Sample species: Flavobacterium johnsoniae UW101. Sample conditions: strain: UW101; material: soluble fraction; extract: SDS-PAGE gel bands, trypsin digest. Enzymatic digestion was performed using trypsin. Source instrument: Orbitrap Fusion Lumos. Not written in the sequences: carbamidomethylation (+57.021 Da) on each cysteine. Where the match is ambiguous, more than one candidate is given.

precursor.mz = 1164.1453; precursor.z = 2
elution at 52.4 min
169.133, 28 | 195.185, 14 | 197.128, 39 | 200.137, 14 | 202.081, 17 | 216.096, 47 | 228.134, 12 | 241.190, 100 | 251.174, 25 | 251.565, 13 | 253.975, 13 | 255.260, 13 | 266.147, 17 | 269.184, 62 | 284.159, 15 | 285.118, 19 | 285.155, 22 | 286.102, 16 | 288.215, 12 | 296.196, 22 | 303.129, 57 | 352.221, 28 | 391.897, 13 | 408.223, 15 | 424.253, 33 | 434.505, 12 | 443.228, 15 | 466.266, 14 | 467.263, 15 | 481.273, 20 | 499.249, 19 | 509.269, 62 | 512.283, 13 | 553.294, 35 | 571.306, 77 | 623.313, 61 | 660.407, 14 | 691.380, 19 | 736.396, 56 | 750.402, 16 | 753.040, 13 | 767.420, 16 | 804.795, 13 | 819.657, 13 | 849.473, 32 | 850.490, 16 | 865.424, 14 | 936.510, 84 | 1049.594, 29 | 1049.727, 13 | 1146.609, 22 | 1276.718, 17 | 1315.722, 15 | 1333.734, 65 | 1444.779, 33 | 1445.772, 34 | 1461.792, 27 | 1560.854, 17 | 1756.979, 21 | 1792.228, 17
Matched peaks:
ion	m/z
y3	408.223
y4	509.269
y5	623.313
y6	736.396
y7	849.473
y8	936.510
y9	1049.594
y11	1276.718
y12	1333.734
y13	1461.792
y14	1560.854
y16	1756.979
b2	269.184
b5	571.306
b7	767.420
y10-17	1146.609
y12-18	1315.722
y13-17	1444.779
b2-18	251.174
b3-18	352.221
b4-18	466.266
b5-18	553.294
b7-17	750.402
a2	241.190
int. PV-28	169.133
int. PV	197.128
int. VQ-28	200.137
int. NS	202.081
int. TN	216.096
int. VQ	228.134
int. SPV-18	266.147
int. SPV	284.159
int. TNS-18	285.118
int. VQG	285.155
int. PVV	296.196
int. TNS	303.129
int. PVVQ	424.253
int. PVVQG	481.273
y13-17 iso1	1445.772
Call: [+42.0106]-IITNSPVVQGINISLLNTNFK (confidence 85%)
Calculated mass: 2326.2896 Da
Error: -5.8 ppm
Cleavages seen: 13 of 20
Taxon: Flavobacterium johnsoniae
Residues whose order the peaks leave open: I1-I2, T3-S5, P6-V7, I11-N12, N19-K21